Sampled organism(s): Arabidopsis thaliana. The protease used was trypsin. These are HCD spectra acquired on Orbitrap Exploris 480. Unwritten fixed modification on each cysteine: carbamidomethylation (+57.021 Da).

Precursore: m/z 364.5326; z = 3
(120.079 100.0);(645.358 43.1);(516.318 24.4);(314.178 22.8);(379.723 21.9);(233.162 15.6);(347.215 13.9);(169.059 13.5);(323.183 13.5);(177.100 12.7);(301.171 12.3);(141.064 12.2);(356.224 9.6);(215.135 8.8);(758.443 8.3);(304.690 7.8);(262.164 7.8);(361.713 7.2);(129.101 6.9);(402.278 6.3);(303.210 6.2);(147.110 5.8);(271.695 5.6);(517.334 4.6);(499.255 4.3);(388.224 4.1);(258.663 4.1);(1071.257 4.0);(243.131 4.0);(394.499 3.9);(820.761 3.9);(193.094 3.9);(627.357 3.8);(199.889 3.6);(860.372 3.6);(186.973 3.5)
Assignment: EGFIENVRK (prob. 0.99)
Modified residues: none
Elemental formula: C48H78N14O15
Monoisotopic mass: 1090.5771 Da
Mass error: -1.0 ppm
Cleavages seen: 6 of 8
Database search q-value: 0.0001
Protein's organism: Arabidopsis thaliana
Fragment assignments:
120.079	imm. F
129.101	y1-H2O
147.110	y1
169.059	b2-H2O
215.135	internal IE-CO
243.131	internal IE
258.663	y4^2
303.210	y2
314.178	y5-H2O^2
323.183	y5^2
379.723	y6^2
402.278	y3
499.255	internal ENVR
516.318	y4
645.358	y5
758.443	y6